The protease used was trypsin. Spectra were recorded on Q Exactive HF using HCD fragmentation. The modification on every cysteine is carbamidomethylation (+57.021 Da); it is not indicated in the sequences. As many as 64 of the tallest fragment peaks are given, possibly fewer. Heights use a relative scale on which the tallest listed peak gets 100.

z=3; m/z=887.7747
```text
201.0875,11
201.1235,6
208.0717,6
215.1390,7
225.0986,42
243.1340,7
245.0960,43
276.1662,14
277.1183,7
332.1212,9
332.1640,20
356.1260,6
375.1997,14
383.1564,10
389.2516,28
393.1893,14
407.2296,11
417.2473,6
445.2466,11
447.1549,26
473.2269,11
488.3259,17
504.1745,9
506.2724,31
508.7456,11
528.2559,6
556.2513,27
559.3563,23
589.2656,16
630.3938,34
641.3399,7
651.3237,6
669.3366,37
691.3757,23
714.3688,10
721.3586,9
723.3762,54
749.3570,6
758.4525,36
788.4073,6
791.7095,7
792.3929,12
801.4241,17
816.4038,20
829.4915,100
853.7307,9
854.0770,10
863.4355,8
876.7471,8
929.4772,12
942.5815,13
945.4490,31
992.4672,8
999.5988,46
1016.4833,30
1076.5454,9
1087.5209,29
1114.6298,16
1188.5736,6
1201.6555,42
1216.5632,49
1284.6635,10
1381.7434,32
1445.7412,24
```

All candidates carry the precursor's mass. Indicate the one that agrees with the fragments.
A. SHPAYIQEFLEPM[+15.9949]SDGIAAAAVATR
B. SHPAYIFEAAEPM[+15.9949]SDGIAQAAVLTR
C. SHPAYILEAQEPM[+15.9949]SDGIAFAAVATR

Answer: B
Looking at matched b and y ions, we get 5 for A, 23 for B and 5 for C.

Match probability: 99%
Assigned peaks:
829.4915: y8
723.3762: y14++
1216.5632: b11
999.5988: y10
245.0960: internal PM[+15.9949]
1201.6555: y12
225.0986: b2
669.3366: b6
758.4525: y7
630.3938: y6
1381.7434: y14-CH4SO
945.4490: b8
1016.4833: b9
1087.5209: b10
389.2516: y3
556.2513: b5
447.1549: internal PM[+15.9949]SD
1445.7412: y14
691.3757: y14-CH4SO++
559.3563: y5
816.4038: b7
1114.6298: y11
393.1893: b4
276.1662: y2
942.5815: y9
445.2466: internal PAYI
473.2269: b8++
201.0875: internal EA
508.7456: b9++
714.3688: y14-H2O++
721.3586: internal PAYIFE
504.1745: internal PM[+15.9949]SDG
277.1183: internal FE
641.3399: a6
215.1390: internal LT
1188.5736: a11
528.2559: a5
788.4073: a7
651.3237: b6-H2O